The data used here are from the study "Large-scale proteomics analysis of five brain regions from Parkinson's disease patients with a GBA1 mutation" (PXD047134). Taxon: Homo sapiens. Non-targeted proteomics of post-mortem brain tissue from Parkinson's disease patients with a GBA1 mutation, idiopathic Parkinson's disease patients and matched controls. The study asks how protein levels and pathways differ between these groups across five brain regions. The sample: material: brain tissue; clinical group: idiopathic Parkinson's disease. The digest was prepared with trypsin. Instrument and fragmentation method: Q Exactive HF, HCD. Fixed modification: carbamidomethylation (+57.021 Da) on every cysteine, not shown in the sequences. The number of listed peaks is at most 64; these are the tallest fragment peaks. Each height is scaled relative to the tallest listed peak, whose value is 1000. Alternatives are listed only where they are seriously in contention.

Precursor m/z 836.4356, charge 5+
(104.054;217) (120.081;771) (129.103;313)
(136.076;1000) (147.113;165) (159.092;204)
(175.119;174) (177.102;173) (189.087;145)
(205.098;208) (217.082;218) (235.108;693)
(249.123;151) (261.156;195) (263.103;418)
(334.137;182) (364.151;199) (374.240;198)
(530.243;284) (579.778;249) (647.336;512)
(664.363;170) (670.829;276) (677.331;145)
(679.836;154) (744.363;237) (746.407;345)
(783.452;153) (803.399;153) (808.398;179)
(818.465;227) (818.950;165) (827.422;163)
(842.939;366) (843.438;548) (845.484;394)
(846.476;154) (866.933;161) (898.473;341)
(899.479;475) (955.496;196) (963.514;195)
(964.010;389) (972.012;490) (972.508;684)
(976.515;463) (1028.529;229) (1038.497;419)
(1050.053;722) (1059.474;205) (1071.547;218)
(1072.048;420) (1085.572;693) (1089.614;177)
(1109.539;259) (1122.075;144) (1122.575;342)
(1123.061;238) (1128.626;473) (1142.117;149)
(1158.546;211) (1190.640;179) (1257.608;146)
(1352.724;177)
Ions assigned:
136.076: Y immonium
120.081: F immonium
1050.053: y20^2
1085.572: y21^2
972.508: y18^2+i
972.012: y18^2
1128.626: y11
898.473: y17^2
129.103: y1-H2O
530.243: b9^2
670.829: b12-H2O^2
579.778: b10^2
744.363: b13-H2O^2
818.465: y16^2
217.082: b2
1158.546: b10
1059.474: b9
374.240: y3
261.156: y2
1352.724: y13
147.113: y1
866.933: b16^2
679.836: b12^2
249.123: int(TF)
1142.117: y22^2
1257.608: b11
189.087: a2
Possible sequences:
1. SECSKPEQLVVTFVAGYIAGVFCAIVSHPADSVVSVLNK (high)
Calculated monoisotopic mass: 4177.1228 Da
Error: +4.5 ppm
Intensity explained: 47%
Bonds covered: 17 of 38
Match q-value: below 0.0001
Neutral mass: 4177.142 Da
Stretches of unproven order: S1-E2, C3-L9, F13-G16, G20-V21, A24-V26, S27-H28, P29-V36